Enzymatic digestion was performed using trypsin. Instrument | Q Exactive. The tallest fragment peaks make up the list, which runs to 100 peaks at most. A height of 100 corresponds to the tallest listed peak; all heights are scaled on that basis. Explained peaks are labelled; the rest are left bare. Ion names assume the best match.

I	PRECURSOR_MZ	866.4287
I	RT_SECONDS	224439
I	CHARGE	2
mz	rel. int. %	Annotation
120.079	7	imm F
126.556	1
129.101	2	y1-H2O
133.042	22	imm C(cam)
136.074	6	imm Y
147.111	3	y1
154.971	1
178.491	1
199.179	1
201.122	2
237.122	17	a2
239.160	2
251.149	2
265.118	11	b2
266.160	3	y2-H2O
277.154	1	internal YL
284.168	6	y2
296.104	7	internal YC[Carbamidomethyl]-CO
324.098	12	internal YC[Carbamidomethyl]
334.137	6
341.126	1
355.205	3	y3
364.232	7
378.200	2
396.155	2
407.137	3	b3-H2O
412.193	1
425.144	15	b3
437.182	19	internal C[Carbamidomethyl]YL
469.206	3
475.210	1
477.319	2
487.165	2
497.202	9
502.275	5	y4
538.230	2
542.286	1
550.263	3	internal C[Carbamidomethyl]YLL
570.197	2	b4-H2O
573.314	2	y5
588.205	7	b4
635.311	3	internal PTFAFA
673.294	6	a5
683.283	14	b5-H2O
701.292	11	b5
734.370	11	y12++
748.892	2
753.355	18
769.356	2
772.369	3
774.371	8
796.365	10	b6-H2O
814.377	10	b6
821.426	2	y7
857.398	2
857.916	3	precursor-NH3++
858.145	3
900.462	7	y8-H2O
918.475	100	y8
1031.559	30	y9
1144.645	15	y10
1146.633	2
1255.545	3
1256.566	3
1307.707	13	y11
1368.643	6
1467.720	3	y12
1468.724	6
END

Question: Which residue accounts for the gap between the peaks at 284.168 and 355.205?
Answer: A gap of 71.037 fits alanine (A), residue mass 71.037.

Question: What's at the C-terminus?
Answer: K (lysine).

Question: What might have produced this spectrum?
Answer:
* TYC[Carbamidomethyl]YLLPTFAFAHK 99%

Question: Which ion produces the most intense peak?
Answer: That's y8 at m/z 918.475, in other words the last 8 residues (PTFAFAHK), charge 1+.

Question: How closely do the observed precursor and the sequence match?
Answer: The calculated m/z equals 866.4318; accordingly, the error equals -3.6 ppm.

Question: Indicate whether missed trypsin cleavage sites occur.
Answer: There are none.

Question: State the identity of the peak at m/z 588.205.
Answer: m/z 588.205 is identified as b4, representing the first 4 residues (TYCY), charge 1+.